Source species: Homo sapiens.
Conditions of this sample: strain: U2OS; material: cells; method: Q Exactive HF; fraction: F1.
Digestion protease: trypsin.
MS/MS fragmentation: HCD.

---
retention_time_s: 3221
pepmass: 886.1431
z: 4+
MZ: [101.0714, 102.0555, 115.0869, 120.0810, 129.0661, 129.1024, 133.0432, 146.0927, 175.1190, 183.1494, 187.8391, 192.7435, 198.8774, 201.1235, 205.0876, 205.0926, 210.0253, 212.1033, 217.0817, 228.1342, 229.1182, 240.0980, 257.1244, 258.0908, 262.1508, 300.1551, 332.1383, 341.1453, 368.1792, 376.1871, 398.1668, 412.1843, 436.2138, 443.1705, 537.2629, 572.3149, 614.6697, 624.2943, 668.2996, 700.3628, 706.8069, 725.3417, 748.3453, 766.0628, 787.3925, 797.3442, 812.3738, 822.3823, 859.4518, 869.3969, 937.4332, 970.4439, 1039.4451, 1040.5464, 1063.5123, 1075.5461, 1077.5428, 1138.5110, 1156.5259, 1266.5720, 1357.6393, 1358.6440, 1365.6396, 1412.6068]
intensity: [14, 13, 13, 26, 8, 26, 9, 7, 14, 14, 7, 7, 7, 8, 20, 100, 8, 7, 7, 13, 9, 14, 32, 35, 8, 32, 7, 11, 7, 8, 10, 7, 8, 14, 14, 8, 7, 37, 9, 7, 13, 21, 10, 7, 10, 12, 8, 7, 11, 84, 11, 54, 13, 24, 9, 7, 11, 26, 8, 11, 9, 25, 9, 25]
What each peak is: 101.0714 (Imm-Q), 102.0555 (Imm-E), 120.0810 (Imm-F), 133.0432 (Imm-C(cam)), 175.1190 (y1), 217.0817 (b2), 262.1508 (y2), 376.1871 (int VEF), 436.2138 (y4), 443.1705 (int PC(cam)GQ), 537.2629 (y5), 624.2943 (y6), 668.2996 (b6), 706.8069 (y14++), 725.3417 (y7), 797.3442 (b7), 812.3738 (y8), 869.3969 (y9), 970.4439 (y10), 1039.4451 (b10), 1138.5110 (b11), 1266.5720 (b12), 1365.6396 (b13), 1412.6068 (y14)
Proposed peptide: SEQSHVEQGGVQVEFVGDSEPC(cam)GQTGSTSTSSSR isolated at M+1
Confidence: 90%
Calculated monoisotopic mass: 3539.5343 Da; Share of listed intensity explained: 44%; Cleavages seen: 17 of 33; Precursor neutral mass: 3540.543 Da (M+1 peak); Order not fixed by the main ion series: S1-E2, Q3-V6, Q8-G10, E14-E20, P21-Q24